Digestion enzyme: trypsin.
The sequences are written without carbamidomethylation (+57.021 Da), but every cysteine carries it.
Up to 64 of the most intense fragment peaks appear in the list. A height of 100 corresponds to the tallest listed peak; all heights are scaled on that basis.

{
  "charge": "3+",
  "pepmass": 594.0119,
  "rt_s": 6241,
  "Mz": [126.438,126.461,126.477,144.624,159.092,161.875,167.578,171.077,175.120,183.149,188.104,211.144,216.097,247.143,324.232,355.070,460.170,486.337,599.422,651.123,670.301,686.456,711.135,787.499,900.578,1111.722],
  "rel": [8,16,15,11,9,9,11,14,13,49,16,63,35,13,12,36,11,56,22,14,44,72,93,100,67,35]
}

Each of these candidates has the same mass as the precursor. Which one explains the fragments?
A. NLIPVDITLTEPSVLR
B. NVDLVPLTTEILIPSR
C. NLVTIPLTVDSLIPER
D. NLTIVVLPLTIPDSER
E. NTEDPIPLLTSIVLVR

Result: E, NTEDPIPLLTSIVLVR. Match counts for b and y ions: 1 for A, 1 for B, 1 for C, 1 for D and 9 for E.

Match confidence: 99%
Fragment matches:
175.120,y1+
183.149,internal-PI-CO
188.104,a2+
211.144,internal-PI
216.097,b2+
460.170,b4+
486.337,y4+
599.422,y5+
670.301,b6+
686.456,y6+
787.499,y7+
900.578,y8+